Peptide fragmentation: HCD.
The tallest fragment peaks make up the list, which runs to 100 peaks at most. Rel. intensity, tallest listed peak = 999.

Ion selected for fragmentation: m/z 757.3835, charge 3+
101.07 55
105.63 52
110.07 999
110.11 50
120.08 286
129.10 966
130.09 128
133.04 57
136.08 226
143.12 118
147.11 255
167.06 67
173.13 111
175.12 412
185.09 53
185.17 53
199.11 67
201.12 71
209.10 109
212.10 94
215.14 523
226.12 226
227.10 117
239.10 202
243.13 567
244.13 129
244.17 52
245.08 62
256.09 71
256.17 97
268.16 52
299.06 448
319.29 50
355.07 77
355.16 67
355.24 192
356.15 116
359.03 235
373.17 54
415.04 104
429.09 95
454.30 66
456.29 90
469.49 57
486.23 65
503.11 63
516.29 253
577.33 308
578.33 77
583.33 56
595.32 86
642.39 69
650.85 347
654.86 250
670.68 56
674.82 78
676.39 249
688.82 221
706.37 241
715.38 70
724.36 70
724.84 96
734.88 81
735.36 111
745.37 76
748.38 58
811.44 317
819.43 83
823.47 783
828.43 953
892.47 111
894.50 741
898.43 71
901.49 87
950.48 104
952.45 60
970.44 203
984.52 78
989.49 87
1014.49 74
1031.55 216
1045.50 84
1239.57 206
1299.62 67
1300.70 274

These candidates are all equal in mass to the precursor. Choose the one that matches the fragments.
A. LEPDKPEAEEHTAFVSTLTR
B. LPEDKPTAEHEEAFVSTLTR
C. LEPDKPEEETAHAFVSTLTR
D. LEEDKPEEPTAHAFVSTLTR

Option: D; peptide: LEEDKPEEPTAHAFVSTLTR. Per candidate, the matched b and y ions number 8 for A, 7 for B, 11 for C and 17 for D.

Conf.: 99%
Fragment ions: {"immonium H": 110.07, "immonium F": 120.08, "y1": 175.12, "int(PT)": 199.11, "int(AH)": 209.10, "a2": 215.14, "int(PE)": 227.10, "b2": 243.13, "int(DK)": 244.13, "int(ED)": 245.08, "int(PEE)": 356.15, "int(EDK)": 373.17, "y9++": 516.29, "y5": 577.33, "y12++": 650.85, "y6": 676.39, "b12++": 688.82, "y13-H2O++": 706.37, "y13++": 715.38, "y15-H2O++": 819.43, "y7": 823.47, "y15++": 828.43, "y16++": 892.47, "y8": 894.50, "b8": 970.44, "b18-NH3++": 989.49, "y18++": 1014.49, "y9": 1031.55, "b11": 1239.57, "y12": 1300.70}